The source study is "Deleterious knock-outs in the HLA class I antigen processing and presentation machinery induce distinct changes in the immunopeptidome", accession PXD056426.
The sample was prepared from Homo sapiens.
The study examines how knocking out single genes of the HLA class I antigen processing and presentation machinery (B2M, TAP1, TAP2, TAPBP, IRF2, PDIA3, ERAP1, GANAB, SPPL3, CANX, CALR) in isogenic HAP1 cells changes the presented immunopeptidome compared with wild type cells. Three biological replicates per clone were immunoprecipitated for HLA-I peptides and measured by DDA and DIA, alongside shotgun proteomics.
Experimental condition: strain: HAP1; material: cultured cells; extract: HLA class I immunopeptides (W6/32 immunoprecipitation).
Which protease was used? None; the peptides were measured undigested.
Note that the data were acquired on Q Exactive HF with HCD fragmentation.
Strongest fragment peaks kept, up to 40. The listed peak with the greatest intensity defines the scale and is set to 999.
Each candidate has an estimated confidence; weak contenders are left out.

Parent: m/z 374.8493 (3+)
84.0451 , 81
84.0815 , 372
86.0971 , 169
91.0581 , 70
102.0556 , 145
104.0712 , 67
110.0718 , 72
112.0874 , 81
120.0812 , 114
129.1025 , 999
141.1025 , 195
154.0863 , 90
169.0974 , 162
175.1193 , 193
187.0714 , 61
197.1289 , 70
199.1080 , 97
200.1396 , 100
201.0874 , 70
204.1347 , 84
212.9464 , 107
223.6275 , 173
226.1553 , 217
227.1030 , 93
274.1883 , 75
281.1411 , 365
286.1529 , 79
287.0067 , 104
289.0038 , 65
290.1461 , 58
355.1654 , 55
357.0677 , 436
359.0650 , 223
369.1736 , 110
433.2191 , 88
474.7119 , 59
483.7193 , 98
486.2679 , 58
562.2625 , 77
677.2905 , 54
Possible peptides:
1) REFEDRDR (99%)
Chemical formula: C45H71N17O17
Calculated monoisotopic mass: 1121.5214 Da
Explained intensity: 30%
Backbone bonds with an ion: 7 of 7
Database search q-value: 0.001
From protein: Core-binding factor subunit beta (CBFB, Q13951)
Protein positions: 151-158
Measured neutral mass: 1121.526 Da
Identified fragments:
84.0451 , 81 Imm-E-H2O
84.0815 , 372 none
86.0971 , 169 none
91.0581 , 70 none
102.0556 , 145 Imm-E
104.0712 , 67 none
110.0718 , 72 none
112.0874 , 81 Imm-R-NH3
120.0812 , 114 Imm-F
129.1025 , 999 none
141.1025 , 195 none
154.0863 , 90 none
169.0974 , 162 none
175.1193 , 193 y1
187.0714 , 61 none
197.1289 , 70 none
199.1080 , 97 none
200.1396 , 100 none
201.0874 , 70 none
204.1347 , 84 none
212.9464 , 107 none
223.6275 , 173 y3 2+
226.1553 , 217 none
227.1030 , 93 none
274.1883 , 75 none
281.1411 , 365 y4 2+
286.1529 , 79 b2
287.0067 , 104 none
289.0038 , 65 none
290.1461 , 58 y2
355.1654 , 55 none
357.0677 , 436 none
359.0650 , 223 none
369.1736 , 110 precursor-NH3 3+
433.2191 , 88 b3
474.7119 , 59 b7 2+
483.7193 , 98 y7 2+
486.2679 , 58 none
562.2625 , 77 b4
677.2905 , 54 b5